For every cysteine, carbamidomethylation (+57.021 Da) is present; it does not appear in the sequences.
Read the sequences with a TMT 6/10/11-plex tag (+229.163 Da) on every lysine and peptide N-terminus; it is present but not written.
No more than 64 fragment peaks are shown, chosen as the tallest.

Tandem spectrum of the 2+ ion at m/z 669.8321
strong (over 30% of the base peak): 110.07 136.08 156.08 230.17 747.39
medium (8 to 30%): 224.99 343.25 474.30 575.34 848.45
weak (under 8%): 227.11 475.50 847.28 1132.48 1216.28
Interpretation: LMTGDTYTAH
Match probability: 0.99
Modified residues: only the fixed ones
Monoisotopic mass: 1337.6488 Da
Error: +0.6 ppm
Cleavages seen: 7 of 9
Measured neutral mass: 1337.650 Da
Peptide ends: one end was not made by the enzyme
Identified fragments: y1 (156.08), y2 (227.11), b1 (343.25), b2 (474.30), b3 (575.34), b5 (747.39), b6 (848.45), Imm-H (110.07), Imm-Y (136.08), intact tag (230.17)

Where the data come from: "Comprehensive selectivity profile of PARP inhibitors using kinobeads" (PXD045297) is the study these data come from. The biological source of the sample is Homo sapiens. Experimental condition: material: lysate mix of HEK293, K-562, HepG2 cells and placenta; method: kinobeads pull-down, TMT labelled. Digestion enzyme: trypsin.